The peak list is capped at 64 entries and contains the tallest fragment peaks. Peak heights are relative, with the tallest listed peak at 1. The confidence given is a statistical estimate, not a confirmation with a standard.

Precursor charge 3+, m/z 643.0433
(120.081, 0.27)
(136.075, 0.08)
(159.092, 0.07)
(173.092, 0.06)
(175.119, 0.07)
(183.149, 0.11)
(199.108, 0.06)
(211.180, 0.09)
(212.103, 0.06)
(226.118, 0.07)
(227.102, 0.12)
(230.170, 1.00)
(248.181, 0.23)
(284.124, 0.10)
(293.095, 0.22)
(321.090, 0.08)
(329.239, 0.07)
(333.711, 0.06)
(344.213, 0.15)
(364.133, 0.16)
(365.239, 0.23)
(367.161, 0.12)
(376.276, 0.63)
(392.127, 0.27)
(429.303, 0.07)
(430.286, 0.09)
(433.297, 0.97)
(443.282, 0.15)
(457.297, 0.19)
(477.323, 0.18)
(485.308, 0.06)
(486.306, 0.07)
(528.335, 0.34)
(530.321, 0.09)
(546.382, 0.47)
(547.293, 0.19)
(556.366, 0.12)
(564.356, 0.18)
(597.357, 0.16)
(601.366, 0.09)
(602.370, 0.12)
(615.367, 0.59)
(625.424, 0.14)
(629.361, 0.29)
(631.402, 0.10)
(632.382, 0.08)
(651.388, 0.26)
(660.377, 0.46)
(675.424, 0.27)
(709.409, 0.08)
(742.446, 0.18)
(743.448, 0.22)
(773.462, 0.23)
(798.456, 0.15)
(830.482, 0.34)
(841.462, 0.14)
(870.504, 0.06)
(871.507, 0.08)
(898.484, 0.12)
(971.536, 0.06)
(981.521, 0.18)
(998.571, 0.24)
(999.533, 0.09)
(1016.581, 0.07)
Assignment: [TMT6plex]-ETSIIGVSLFSSTK[TMT6plex]
Estimated confidence: 99%
Formula: C81[13C]8H149N17[15N]2O27 | Calculated monoisotopic mass: 1926.1079 Da | Precursor error: +0.1 ppm | Explained intensity: 35% | Backbone bonds with an ion: 11 of 13 | From protein: Quinone oxidoreductase (Cryz, Q6AYT0) | Residues: 263-276 | Species: Rattus norvegicus | Measured neutral mass: 1926.108 Da
Peak labels:
immonium F: 120.081
intact tag: 230.170
y1: 376.276
y2: 477.323
b3: 547.293
y3: 564.356
a4: 632.382
y4: 651.388
b4: 660.377
b5: 773.462
y5: 798.456
b6: 830.482
y7: 998.571
b8: 1016.581

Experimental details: The specimen is from Rattus norvegicus. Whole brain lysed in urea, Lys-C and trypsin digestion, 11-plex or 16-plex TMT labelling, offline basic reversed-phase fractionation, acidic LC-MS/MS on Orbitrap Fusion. Sample conditions: material: whole brain. Peptides were generated by digestion with trypsin. The fragmentation method was HCD, and the measurements were made on Orbitrap Fusion.